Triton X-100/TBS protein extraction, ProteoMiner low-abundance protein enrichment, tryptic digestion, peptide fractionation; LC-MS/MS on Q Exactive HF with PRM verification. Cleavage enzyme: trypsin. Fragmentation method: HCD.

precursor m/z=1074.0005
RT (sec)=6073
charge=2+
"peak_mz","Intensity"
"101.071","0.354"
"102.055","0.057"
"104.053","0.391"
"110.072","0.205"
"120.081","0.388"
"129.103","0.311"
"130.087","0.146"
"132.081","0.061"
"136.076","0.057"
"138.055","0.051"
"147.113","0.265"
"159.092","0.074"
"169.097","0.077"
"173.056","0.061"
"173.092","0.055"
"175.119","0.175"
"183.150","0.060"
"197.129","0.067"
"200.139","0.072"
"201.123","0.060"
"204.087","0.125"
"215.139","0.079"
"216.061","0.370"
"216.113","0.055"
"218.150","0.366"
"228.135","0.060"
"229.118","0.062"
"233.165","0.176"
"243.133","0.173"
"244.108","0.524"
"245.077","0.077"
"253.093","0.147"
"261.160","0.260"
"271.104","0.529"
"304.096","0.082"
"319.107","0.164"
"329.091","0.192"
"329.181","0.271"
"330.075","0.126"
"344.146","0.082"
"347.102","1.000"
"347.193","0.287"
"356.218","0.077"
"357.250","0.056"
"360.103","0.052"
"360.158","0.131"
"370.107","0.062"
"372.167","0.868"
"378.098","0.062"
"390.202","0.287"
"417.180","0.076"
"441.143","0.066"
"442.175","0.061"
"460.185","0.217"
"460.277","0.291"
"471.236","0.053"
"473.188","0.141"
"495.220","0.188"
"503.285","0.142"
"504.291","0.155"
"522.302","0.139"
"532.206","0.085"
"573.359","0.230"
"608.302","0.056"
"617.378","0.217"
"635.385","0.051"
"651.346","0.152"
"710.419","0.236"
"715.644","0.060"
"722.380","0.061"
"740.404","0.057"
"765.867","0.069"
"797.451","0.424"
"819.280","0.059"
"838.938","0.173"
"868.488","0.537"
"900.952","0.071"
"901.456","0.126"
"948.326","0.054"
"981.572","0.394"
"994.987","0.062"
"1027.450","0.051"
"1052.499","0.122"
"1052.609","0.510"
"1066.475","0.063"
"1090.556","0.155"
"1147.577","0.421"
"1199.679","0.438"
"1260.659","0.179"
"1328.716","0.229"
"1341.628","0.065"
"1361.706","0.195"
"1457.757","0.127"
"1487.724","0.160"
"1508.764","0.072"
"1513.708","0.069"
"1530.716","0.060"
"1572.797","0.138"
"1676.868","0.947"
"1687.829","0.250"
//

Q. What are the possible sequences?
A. (carb)-DGMLDDEEFALASHLIEAK
Chance of being right: 99%

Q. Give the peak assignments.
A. 102.055 (Imm-E); 104.053 (Imm-M); 110.072 (Imm-H); 120.081 (Imm-F); 129.103 (y1-H2O+); 130.087 (y1-NH3+); 147.113 (y1+); 200.139 (y2-H2O+); 201.123 (y2-NH3+); 215.139 (internal IE-CO); 216.061 (b2+); 218.150 (y2+); 229.118 (internal LD); 243.133 (internal IE); 245.077 (internal DE); 319.107 (a3+); 329.091 (b3-H2O+); 329.181 (y3-H2O+); 344.146 (internal LDD); 347.102 (b3+); 347.193 (y3+); 356.218 (internal LIE); 360.103 (internal DDE); 360.158 (internal MLD); 417.180 (internal GMLD); 442.175 (b4-H2O+); 460.185 (b4+); 460.277 (y4+); 473.188 (internal LDDE); 573.359 (y5+); 710.419 (y6+); 797.451 (y7+); 819.280 (b7+); 868.488 (y8+); 900.952 (y16++); 901.456 (y16++ isotope); 948.326 (b8+); 981.572 (y9+); 994.987 (y18++); 1052.609 (y10+); 1199.679 (y11+); 1328.716 (y12+); 1457.757 (y13+); 1572.797 (y14+); 1687.829 (y15+)

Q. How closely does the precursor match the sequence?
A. The deviation from the calculated m/z of 1074.0017 is -1.1 ppm.

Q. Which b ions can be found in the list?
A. b2, b3, b4, b7 and b8.

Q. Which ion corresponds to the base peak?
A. The peak at m/z 347.102 is assigned to b3+, which represents the first 3 residues (DGM), charge 1+.